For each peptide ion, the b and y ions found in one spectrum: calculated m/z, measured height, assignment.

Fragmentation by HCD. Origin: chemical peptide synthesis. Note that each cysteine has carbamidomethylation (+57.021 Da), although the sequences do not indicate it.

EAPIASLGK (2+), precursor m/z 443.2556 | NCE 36
147.1128	15 (y1)
201.0870	7 (b2)
204.1343	59 (y2)
317.2183	29 (y3)
343.2158	36 (y7++)
404.2504	39 (y4)
475.2875	100 (y5)
588.3715	45 (y6)
685.4243	16 (y7)

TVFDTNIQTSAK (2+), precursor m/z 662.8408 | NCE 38
147.1128	30 (y1)
201.1234	100 (b2)
218.1499	19 (y2)
305.1819	42 (y3)
406.2296	78 (y4)
463.2187	4 (b4)
534.2882	65 (y5)
647.3723	39 (y6)
761.4152	29 (y7)
862.4629	54 (y8)
977.4898	46 (y9)
1107.5317	11 (b10)
1124.5582	58 (y10)

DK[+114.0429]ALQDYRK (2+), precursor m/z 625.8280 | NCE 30
147.1128	3 (y1)
303.2139	6 (y2)
358.1721	18 (b2)
429.2092	25 (b3)
447.2456	2 (y7++)
466.2773	38 (y3)
542.2933	11 (b4)
552.7753	7 (b8++)
568.3146	38 (y8++)
581.3042	23 (y4)
670.3519	6 (b5)
709.3628	39 (y5)
785.3788	8 (b6)
822.4468	53 (y6)
893.4839	100 (y7)
1104.5432	4 (b8)

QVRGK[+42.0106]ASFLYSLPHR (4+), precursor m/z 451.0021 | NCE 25
175.1190	7 (y1)
205.1190	23 (y3++)
228.1343	3 (b2)
261.6610	3 (y4++)
305.1770	3 (y5++)
306.1848	2 (b5++)
312.1779	6 (y2)
341.7034	1 (b6++)
385.2194	1 (b7++)
386.7086	11 (y6++)
409.2306	100 (y3)
427.2313	4 (b11+++)
441.2568	16 (b4)
443.2507	11 (y7++)
458.7536	11 (b8++)
515.2957	10 (b9++)
516.7849	6 (y8++)
522.3147	10 (y4)
560.3009	6 (y9++)
595.8195	2 (y10++)
596.8273	4 (b10++)
609.3467	38 (y5)
611.3624	1 (b5)
640.3433	4 (b11++)
682.3995	3 (b6)
769.4315	4 (b7)
772.4100	24 (y6)
885.4941	4 (y7)
916.4999	10 (b8)
1029.5840	5 (b9)

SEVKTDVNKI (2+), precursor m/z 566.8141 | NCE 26
132.1019	8 (y1)
217.0819	96 (b2)
260.1969	37 (y2)
316.1503	29 (b3)
374.2398	12 (y3)
409.2425	13 (y7++)
444.2453	15 (b4)
458.7767	100 (y8++)
473.3082	24 (y4)
501.2667	22 (b9++)
523.2980	6 (y9++)
545.2930	14 (b5)
588.3351	12 (y5)
660.3199	44 (b6)
689.3828	47 (y6)
759.3883	41 (b7)
817.4778	45 (y7)
873.4312	56 (b8)
916.5462	31 (y8)
1001.5262	15 (b9)

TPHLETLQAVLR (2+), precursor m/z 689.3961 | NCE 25
336.1666	2 (b3)
449.2507	2 (b4)
586.3671	1 (y5)
590.3458	100 (y10++)
638.8723	4 (y11++)
800.4988	3 (y7)
929.5414	9 (y8)
1042.6255	6 (y9)
1179.6844	2 (y10)

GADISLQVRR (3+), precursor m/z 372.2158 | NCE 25
129.0659	10 (b2)
175.1190	3 (y1)
244.0928	5 (b3)
336.2192	4 (y5++)
379.7352	35 (y6++)
436.2773	38 (y7++)
493.7907	100 (y8++)

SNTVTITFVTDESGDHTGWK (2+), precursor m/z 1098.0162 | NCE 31
147.1128	5 (y1)
202.0822	43 (b2)
303.1299	91 (b3)
333.1921	6 (y2)
390.2136	17 (y3)
402.1983	22 (b4)
491.2613	27 (y4)
503.2460	35 (b5)
616.3301	9 (b6)
616.7626	2 (y11++)
628.3202	74 (y5)
666.2968	3 (y12++)
717.3777	8 (b7)
739.8309	4 (y13++)
743.3471	7 (y6)
790.3548	7 (y14++)
800.3686	19 (y7)
846.8969	3 (y15++)
864.4462	3 (b8)
887.4006	34 (y8)
897.4207	6 (y16++)
946.9549	1 (y17++)
963.5146	3 (b9)
1016.4432	36 (y9)
1131.4701	36 (y10)
1232.5178	99 (y11)
1331.5862	72 (y12)
1478.6547	58 (y13)
1579.7023	100 (y14)
1692.7864	24 (y15)
1793.8341	29 (y16)
1892.9025	2 (y17)

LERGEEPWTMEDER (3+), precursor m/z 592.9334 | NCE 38
175.1190	26 (y1)
243.1339	4 (b2)
293.1532	2 (b5++)
304.1616	100 (y2)
357.6745	2 (b6++)
399.2350	6 (b3)
406.2009	10 (b7++)
419.1885	15 (y3)
456.2565	2 (b4)
499.2405	3 (b8++)
548.2311	27 (y4)
549.7643	2 (b9++)
585.2991	26 (b5)
679.2715	40 (y5)
714.3417	64 (b6)
780.3193	55 (y6)
811.3945	13 (b7)
966.3986	9 (y7)
997.4738	6 (b8)
1063.4513	2 (y8)

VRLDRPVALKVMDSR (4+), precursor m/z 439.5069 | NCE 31
175.1190	9 (y1)
254.6128	3 (y4++)
256.1768	2 (b2)
262.1510	53 (y2)
304.1471	4 (y5++)
320.6981	11 (b5++)
368.1945	2 (y6++)
377.1779	28 (y3)
416.6031	25 (b11+++)
418.7587	3 (b7++)
424.5799	2 (y11+++)
454.2773	20 (b8++)
460.2832	3 (b12+++)
484.2878	7 (b4)
498.6255	3 (b13+++)
500.6169	2 (y13+++)
508.2184	55 (y4)
510.8193	38 (b9++)
558.3157	3 (y10++)
574.8668	100 (b10++)
607.2868	21 (y5)
624.4009	6 (b11++)
640.3889	2 (b5)
735.3818	3 (y6)

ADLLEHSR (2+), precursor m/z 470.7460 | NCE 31
175.1190	10 (y1)
187.0713	16 (b2)
262.1510	15 (y2)
264.6299	3 (y4++)
300.1554	35 (b3)
321.1719	21 (y5++)
377.7140	32 (y6++)
399.2099	49 (y3)
413.2395	1 (b4)
435.2274	18 (y7++)
528.2525	100 (y4)
542.2820	2 (b5)
641.3365	78 (y5)
679.3409	2 (b6)
754.4206	24 (y6)
869.4476	9 (y7)